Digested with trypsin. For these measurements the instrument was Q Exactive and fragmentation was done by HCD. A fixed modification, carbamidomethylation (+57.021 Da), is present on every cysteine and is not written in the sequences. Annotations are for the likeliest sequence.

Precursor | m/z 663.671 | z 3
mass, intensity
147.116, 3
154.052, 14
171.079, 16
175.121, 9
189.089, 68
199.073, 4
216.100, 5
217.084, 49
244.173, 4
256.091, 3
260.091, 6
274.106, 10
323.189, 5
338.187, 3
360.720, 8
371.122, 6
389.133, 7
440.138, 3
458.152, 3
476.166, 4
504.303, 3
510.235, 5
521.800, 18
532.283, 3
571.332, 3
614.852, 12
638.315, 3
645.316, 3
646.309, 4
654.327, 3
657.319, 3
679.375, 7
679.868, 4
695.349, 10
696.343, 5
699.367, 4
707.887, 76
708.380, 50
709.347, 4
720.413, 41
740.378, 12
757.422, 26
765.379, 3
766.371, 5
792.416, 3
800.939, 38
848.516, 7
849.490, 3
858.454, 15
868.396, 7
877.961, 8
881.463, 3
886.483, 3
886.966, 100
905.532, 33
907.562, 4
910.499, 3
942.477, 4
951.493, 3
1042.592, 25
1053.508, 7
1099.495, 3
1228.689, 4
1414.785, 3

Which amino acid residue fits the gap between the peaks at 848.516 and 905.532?
The residue mass of glycine (G) is 57.021, which matches the gap of 57.016.

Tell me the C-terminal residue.
R (arginine).

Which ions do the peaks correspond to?
y(17)++ (886.966), y(13)++ (707.887), a(2) (189.089), b(2) (217.084), y(6) (720.413), y(15)++ (800.939), y(8) (905.532), y(14)++ (757.422), y(9) (1042.592), y(9)++ (521.800), y(16)++ (858.454), y(11)++ (614.852), b(3) (274.106), y(1) (175.121), y(17)-H2O++ (877.961), b(4) (389.133), y(12)++ (679.375), y(7) (848.516), internal GDS (260.091), b(4)-H2O (371.122), internal HGK (323.189), b(2)-H2O (199.073), y(13)-NH3++ (699.367), y(18)-H2O++ (942.477), b(5) (476.166), y(11) (1228.689), y(18)++ (951.493), y(13) (1414.785), y(15)-NH3++ (792.416), y(10)++ (571.332), b(5)-H2O (458.152), b(3)-H2O (256.091), y(2) (338.187)

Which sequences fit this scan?
1) SEGDSVGESVHGKPSVVYR [99%]